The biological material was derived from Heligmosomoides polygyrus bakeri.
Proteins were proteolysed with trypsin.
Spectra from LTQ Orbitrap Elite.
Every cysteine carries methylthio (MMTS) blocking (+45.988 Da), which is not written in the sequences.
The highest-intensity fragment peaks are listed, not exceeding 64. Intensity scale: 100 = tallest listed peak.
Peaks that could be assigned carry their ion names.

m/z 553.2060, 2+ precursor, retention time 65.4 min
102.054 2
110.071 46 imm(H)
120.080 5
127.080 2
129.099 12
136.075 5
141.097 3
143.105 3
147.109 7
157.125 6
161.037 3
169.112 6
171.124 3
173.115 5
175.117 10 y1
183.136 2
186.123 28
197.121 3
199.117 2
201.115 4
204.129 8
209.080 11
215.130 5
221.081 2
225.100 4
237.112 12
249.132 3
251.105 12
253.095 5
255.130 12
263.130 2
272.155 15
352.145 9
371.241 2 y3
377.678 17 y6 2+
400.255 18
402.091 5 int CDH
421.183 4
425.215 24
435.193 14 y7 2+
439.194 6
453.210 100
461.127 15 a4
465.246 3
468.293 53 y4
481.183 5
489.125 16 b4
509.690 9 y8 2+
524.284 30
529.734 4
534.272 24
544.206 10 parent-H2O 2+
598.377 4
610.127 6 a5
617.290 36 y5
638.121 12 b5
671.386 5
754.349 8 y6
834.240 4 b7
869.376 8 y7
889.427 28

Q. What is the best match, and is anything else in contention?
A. SCDHCPVPR
Confidence: 0.99
Close rivals: none

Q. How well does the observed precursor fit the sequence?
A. The calculated value is m/z 553.2059, and the resulting error is +0.1 ppm.

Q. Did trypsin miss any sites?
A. There are none.

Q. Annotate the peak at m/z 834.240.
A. The peak at m/z 834.240 is b7: the first 7 residues (SCDHCPV), charge 1+.

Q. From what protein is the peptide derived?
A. Col_cuticle_N domain-containing protein (HPBE_LOCUS18770, A0A183G9X5), residues 280 to 288; the same sequence is also encoded elsewhere (other genes: 1).